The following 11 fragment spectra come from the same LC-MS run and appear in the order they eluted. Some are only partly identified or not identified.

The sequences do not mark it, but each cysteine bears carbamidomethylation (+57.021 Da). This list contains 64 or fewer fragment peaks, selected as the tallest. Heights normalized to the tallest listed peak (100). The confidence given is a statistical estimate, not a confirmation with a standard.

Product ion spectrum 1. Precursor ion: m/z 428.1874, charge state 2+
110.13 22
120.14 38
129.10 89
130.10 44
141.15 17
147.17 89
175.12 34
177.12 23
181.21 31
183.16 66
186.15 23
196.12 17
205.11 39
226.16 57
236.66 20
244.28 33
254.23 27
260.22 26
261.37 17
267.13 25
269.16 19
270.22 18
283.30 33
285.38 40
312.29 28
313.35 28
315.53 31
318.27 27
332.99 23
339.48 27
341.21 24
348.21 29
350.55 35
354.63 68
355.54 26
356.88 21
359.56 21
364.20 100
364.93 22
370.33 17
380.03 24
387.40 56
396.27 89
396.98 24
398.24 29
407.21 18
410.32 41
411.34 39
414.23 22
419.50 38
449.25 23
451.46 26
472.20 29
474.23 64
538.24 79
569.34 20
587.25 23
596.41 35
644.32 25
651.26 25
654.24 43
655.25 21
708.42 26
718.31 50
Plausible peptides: unknown

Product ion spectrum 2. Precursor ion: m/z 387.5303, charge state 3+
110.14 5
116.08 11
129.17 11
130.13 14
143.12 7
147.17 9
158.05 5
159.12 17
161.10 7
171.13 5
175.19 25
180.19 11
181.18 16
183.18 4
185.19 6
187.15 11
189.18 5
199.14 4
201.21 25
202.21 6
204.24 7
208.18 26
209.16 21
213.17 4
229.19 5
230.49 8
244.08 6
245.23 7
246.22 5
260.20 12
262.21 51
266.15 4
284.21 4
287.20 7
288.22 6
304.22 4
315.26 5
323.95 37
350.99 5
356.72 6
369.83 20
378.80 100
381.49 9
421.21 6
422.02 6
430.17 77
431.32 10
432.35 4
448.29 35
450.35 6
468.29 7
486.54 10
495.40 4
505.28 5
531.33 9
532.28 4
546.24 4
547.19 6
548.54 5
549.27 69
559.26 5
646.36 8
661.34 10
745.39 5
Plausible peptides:
1) VSWSGEPVGSR - 0.45
Matched peaks: 175.19 -> y1; 262.21 -> y2; 531.33 -> y10++; 187.15 -> b2; 646.36 -> b6; 323.95 -> b6++; 159.12 -> W immonium

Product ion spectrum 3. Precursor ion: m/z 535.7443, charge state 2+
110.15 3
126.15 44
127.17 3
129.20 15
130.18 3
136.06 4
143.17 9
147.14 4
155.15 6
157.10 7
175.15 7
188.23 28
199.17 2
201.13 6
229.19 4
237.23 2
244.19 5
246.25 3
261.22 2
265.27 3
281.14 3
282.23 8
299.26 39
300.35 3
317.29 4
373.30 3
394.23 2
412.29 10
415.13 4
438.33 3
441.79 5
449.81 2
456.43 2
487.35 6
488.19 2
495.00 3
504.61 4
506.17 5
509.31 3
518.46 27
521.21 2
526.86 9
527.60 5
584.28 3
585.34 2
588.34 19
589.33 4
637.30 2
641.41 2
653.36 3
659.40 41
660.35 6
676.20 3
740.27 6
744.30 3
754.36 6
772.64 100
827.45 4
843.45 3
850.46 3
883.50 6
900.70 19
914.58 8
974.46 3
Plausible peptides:
1) GVSSSFDM[+15.9949]PK - 0.90
Modifications: oxidation on M8
Elemental formula: C45H71N11O17S
Precursor error: -0.9 ppm
Matched intensity: 9%
Bond coverage: 5 of 9
From protein: FYVE, RhoGEF and PH domain-containing protein 6 (FGD6, Q6ZV73)
Protein's organism: Homo sapiens
Order not shown by the fragments: G1-V2, D7-P9
Matched peaks: 147.14 -> y1; 506.17 -> y4; 653.36 -> y5; 740.27 -> y6; 157.10 -> b2; 129.20 -> a2 or y1-H2O; 526.86 -> precursor-H2O++

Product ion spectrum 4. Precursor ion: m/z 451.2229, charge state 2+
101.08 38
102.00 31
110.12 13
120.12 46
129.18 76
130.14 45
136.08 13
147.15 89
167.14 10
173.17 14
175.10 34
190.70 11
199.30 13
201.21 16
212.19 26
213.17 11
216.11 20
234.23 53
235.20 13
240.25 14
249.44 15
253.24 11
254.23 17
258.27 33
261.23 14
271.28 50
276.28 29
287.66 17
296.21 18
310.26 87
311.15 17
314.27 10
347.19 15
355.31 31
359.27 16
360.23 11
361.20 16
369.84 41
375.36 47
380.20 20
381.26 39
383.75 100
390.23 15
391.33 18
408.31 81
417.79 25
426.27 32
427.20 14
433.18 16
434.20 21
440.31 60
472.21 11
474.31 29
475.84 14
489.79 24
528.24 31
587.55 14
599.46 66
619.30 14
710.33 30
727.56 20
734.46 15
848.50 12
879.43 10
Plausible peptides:
1) SSQAFFSK - 0.98
Modifications: none
Elemental formula: C41H60N10O13
Precursor error: -3.2 ppm
Matched intensity: 25%
Bond coverage: 5 of 7
From protein: U3 small nucleolar ribonucleoprotein protein MPP10 (MPHOSPH10, O00566)
Protein's organism: Homo sapiens
Order not shown by the fragments: S7-K8
Matched peaks: 234.23 -> y2; 381.26 -> y3; 528.24 -> y4; 599.46 -> y5; 727.56 -> y6; 175.10 -> b2; 129.18 -> y1-H2O; 147.15 -> y1 or a2; 120.12 -> F immonium

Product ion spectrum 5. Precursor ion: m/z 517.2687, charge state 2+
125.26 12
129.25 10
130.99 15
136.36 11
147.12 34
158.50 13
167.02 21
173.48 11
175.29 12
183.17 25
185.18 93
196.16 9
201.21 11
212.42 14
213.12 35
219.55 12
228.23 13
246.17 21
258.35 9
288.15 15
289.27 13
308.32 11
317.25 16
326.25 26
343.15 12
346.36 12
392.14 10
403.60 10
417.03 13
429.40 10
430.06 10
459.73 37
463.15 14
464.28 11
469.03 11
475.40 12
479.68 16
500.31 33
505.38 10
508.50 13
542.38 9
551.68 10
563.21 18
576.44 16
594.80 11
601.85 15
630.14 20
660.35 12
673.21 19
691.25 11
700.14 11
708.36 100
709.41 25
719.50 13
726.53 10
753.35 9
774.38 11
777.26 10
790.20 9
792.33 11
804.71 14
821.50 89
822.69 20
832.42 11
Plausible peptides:
1) DPLNNYAVK - 0.99
Modifications: none
Elemental formula: C46H72N12O15
Precursor error: -1.1 ppm
Matched intensity: 44%
Bond coverage: 6 of 8
From protein: Inactive tyrosine-protein kinase PEAK1 (PEAK1, Q9H792)
Protein's organism: Homo sapiens
Order not shown by the fragments: N4-Y6
Matched peaks: 147.12 -> y1; 246.17 -> y2; 317.25 -> y3; 708.36 -> y6; 821.50 -> y7; 459.73 -> y8++; 213.12 -> b2; 326.25 -> b3; 228.23 -> y2-H2O; 185.18 -> a2; 508.50 -> precursor-H2O++; 709.41 -> y6 iso1; 822.69 -> y7 iso1

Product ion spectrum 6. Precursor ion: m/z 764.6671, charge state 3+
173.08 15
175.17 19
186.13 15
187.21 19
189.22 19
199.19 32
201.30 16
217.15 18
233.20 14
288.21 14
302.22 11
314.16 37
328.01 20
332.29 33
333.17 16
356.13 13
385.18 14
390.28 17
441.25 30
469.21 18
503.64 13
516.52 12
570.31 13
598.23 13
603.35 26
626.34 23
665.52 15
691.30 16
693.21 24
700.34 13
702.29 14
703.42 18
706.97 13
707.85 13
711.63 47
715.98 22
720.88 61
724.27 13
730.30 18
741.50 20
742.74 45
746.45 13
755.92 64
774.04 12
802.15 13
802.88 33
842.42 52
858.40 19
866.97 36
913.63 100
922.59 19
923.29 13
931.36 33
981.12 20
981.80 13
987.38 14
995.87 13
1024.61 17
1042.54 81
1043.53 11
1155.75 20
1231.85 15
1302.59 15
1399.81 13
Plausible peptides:
1) DTDVEEGSEVEDERPAWNSK - 0.99
Modifications: none
Elemental formula: C94H142N26O41
Precursor error: -1.4 ppm
Matched intensity: 23%
Bond coverage: 8 of 19
From protein: Sodium-dependent neutral amino acid transporter B(0)AT2 (SLC6A15, Q9H2J7)
Protein's organism: Homo sapiens
Order not shown by the fragments: D1-D3, E6-G7, E9-D12, P15-K20
Matched peaks: 702.29 -> y6; 858.40 -> y7; 987.38 -> y8; 730.30 -> y12++; 774.04 -> y13++; 516.52 -> y13+++; 866.97 -> y15++; 931.36 -> y16++; 981.12 -> y17++; 332.29 -> b3; 746.45 -> b7; 922.59 -> y16-H2O++; 199.19 -> b2-H2O; 314.16 -> b3-H2O; 189.22 -> a2; 217.15 -> b2 or y2-NH3

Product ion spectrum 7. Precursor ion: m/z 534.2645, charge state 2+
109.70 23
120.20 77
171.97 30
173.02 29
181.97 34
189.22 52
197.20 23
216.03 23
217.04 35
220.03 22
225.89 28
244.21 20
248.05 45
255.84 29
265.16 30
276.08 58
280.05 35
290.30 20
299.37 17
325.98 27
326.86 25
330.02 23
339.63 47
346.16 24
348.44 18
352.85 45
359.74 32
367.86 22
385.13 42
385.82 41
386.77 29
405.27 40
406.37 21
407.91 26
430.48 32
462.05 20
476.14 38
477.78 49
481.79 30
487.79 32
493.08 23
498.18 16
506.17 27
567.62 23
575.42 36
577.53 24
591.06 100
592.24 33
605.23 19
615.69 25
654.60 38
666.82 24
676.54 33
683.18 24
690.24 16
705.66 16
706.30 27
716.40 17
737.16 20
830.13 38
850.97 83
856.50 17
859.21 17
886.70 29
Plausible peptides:
1) SEFIDLSEK - 0.65
Matched peaks: 276.08 -> y2; 476.14 -> y4; 591.06 -> y5; 352.85 -> y6++; 217.04 -> b2; 346.16 -> b3-H2O or y3-NH3; 120.20 -> F immonium

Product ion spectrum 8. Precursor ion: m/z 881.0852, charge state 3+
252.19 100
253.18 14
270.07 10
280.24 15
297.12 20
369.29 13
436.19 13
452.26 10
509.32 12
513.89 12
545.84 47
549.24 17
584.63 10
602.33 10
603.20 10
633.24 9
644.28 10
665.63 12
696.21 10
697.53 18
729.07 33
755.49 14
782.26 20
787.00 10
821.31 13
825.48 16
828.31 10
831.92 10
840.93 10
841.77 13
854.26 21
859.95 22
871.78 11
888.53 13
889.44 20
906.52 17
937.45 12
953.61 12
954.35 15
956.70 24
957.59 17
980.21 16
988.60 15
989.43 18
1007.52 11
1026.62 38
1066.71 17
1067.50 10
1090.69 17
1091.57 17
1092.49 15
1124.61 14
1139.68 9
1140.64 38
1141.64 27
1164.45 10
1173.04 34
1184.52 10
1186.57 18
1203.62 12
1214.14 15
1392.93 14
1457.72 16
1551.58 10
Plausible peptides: no confident match

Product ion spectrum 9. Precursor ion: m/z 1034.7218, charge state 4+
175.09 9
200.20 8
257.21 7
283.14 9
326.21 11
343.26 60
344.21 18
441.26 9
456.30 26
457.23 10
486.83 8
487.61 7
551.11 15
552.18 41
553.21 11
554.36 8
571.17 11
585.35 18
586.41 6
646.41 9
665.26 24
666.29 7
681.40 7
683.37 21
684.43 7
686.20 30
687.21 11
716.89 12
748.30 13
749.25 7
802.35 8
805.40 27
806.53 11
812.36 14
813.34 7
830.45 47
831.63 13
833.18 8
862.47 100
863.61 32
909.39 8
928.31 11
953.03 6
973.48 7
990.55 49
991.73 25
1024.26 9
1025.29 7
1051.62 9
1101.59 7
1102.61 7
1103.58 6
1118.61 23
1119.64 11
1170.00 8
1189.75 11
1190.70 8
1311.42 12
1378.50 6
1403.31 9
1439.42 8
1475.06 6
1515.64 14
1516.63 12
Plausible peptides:
1) EPLDDLFPNDEDDPGQGIQQQHSSAAAAAQQGGYEIPAR - 0.90
Modifications: none
Elemental formula: C175H263N51O66
Precursor error: -5.1 ppm
Matched intensity: 74%
Bond coverage: 14 of 38
From protein: Kinesin light chain 1 (KLC1, Q07866)
Protein's organism: Homo sapiens
Order not shown by the fragments: E1-L6, P8-D13, P14-Q16, G17-A26, P37-A38
Matched peaks: 175.09 -> y1; 343.26 -> y3; 456.30 -> y4; 585.35 -> y5; 748.30 -> y6; 805.40 -> y7; 862.47 -> y8; 990.55 -> y9; 1118.61 -> y10; 1170.00 -> y23++; 1311.42 -> y26++; 683.37 -> b6; 830.45 -> b7; 1515.64 -> b13; 1403.31 -> b26++; 326.21 -> y3-NH3; 973.48 -> y9-NH3; 1101.59 -> y10-NH3; 552.18 -> b5-H2O; 665.26 -> b6-H2O; 812.36 -> b7-H2O; 909.39 -> b8-H2O; 802.35 -> a7; 1189.75 -> y11 or y34+++; 457.23 -> y4 iso1; 553.21 -> b5-H2O iso1; 586.41 -> y5 iso1; 666.29 -> b6-H2O iso1; 684.43 -> b6 iso1; 749.25 -> y6 iso1; 806.53 -> y7 iso1; 813.34 -> b7-H2O iso1; 831.63 -> b7 iso1; 863.61 -> y8 iso1; 991.73 -> y9 iso1; 1119.64 -> y10 iso1; 1516.63 -> b13 iso1

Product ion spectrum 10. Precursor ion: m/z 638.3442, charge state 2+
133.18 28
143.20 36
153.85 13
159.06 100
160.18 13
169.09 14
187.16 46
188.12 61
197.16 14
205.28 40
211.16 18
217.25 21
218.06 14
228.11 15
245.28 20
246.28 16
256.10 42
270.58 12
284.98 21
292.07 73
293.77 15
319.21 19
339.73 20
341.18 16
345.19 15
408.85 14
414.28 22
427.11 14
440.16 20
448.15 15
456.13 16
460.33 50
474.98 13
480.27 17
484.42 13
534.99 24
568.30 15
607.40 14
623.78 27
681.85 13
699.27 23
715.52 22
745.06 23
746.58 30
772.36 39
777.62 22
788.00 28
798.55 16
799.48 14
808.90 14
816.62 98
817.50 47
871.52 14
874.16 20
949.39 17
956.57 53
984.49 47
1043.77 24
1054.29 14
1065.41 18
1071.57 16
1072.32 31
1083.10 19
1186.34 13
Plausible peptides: no reliable match

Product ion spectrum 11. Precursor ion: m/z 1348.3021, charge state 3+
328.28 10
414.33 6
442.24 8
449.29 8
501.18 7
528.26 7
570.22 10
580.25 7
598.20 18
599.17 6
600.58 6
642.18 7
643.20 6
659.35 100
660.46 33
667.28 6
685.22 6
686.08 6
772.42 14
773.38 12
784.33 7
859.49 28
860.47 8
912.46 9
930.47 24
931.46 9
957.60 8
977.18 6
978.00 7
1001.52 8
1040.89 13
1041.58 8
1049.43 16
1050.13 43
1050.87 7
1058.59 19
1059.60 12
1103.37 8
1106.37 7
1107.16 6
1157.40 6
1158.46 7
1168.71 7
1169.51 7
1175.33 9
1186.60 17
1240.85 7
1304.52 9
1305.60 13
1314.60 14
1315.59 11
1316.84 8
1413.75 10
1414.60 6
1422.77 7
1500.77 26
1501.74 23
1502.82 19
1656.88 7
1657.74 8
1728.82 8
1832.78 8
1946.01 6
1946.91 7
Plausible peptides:
1) VTPETPCENEFAEGSALLPGSEAGVSVQQGAASLPLGGCR - 0.90
Modifications: only the fixed ones
Elemental formula: C170H272N48O62S2
Precursor error: -5.0 ppm
Matched intensity: 61%
Bond coverage: 18 of 39
From protein: UPF0688 protein C1orf174 (C1orf174, Q8IYL3)
Protein's organism: Homo sapiens
Order not shown by the fragments: V1-T5, P6-E10, A12-L17, P19-E22, G24-V25, P35-L36, G37-R40
Matched peaks: 449.29 -> y4; 659.35 -> y6; 772.42 -> y7; 859.49 -> y8; 930.47 -> y9; 1001.52 -> y10; 501.18 -> y10++; 1058.59 -> y11; 1186.60 -> y12; 1314.60 -> y13; 1413.75 -> y14; 1500.77 -> y15; 1656.88 -> y17; 1049.43 -> y22++; 1106.37 -> y23++; 528.26 -> b5; 1157.40 -> b10; 1304.52 -> b11; 1832.78 -> b17; 1946.01 -> b18; 1158.46 -> b22++; 912.46 -> y9-H2O; 1168.71 -> y12-H2O; 1169.51 -> y12-NH3; 660.46 -> y6 iso1; 860.47 -> y8 iso1; 931.46 -> y9 iso1; 1059.60 -> y11 iso1; 1414.60 -> y14 iso1; 1501.74 -> y15 iso1; 1657.74 -> y17 iso1; 1946.91 -> b18 iso1

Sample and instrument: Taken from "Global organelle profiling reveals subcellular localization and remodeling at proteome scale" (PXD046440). Species listed for the study: Homo sapiens and Human coronavirus OC43. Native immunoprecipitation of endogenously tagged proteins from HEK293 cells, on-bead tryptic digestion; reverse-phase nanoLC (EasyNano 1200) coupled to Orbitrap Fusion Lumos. Experimental condition: strain: HEK293; material: cells. Protease: trypsin. Fragment spectra were generated by HCD and measured on Orbitrap Fusion Lumos. Fragments were measured at unit resolution, so match them within 0.5 m/z.